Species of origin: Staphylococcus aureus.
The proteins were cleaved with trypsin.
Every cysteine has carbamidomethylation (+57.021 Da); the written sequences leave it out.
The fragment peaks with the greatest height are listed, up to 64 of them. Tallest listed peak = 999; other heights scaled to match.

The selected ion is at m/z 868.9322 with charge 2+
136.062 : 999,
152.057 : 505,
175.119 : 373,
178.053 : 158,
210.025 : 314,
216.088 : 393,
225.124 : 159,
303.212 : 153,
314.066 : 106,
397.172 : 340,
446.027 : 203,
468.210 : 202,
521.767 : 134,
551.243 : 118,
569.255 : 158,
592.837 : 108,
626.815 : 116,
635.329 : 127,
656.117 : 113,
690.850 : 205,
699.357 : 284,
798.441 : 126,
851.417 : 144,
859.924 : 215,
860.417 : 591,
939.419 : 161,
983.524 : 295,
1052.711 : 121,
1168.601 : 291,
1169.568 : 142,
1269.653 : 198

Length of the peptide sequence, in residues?
Its length is 16 residues.

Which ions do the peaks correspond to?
{"175.12": "y1", "303.21": "y2", "798.44": "y6", "983.52": "y8", "1168.60": "y10", "1269.65": "y11", "635.33": "y11^2", "699.36": "y13^2", "225.12": "b2", "397.17": "b4", "468.21": "b5", "569.26": "b6", "939.42": "b10", "626.82": "y11-NH3^2", "690.85": "y13-NH3^2", "551.24": "b6-H2O", "859.92": "prec-H2O^2", "860.42": "prec-NH3^2"}

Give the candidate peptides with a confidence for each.
[Gln->pyro-Glu]-QIDGATGQNAMNHIKR [0.99]

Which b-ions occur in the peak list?
b2, b4, b5, b6 and b10.

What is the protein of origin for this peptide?
Dihydrolipoyllysine-residue acetyltransferase component of pyruvate dehydrogenase complex (pdhC, Q59821), residues 403 to 418 (not unique: other genes encoding it, 1).

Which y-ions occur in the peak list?
y1, y2, y6, y8, y10, y11 and y13.

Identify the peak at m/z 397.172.
m/z 397.172 is identified as b4, representing the first 4 residues (QIDG), charge 1+.